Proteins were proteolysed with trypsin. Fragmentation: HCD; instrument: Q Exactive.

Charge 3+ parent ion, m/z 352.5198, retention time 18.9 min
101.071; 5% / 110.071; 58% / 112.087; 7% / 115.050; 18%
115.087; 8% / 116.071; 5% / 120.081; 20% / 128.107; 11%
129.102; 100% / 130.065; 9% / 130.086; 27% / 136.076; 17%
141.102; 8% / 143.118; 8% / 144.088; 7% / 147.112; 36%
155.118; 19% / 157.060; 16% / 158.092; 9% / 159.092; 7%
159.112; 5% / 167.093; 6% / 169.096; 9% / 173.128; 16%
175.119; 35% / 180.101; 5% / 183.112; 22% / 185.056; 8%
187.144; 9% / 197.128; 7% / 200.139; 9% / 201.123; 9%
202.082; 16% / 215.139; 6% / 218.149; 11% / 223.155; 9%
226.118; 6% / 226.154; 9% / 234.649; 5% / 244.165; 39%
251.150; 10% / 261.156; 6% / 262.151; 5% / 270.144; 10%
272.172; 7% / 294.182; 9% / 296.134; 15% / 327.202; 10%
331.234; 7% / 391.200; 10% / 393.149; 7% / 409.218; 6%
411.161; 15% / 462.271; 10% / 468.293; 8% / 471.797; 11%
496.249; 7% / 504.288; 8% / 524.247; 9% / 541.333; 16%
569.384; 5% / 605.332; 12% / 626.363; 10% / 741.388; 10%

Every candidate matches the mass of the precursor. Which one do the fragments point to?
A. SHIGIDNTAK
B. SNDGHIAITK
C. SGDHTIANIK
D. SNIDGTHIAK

Option: D; peptide: SNIDGTHIAK. Totals of matched b and y ions: 2 for A, 2 for B, 1 for C and 8 for D.

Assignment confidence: firm
Labelled peaks: y1-H2O+ at 129.102; H immonium at 110.071; y1+ at 147.112; y1-NH3+ at 130.086; b2+ at 202.082; internal GTH at 296.134; internal DGTH at 411.161; y2+ at 218.149; y7+ at 741.388; y6+ at 626.363; y2-NH3+ at 201.123; y2-H2O+ at 200.139; b2-NH3+ at 185.056; y4+ at 468.293; y3+ at 331.234; internal GTHI at 409.218; y4++ at 234.649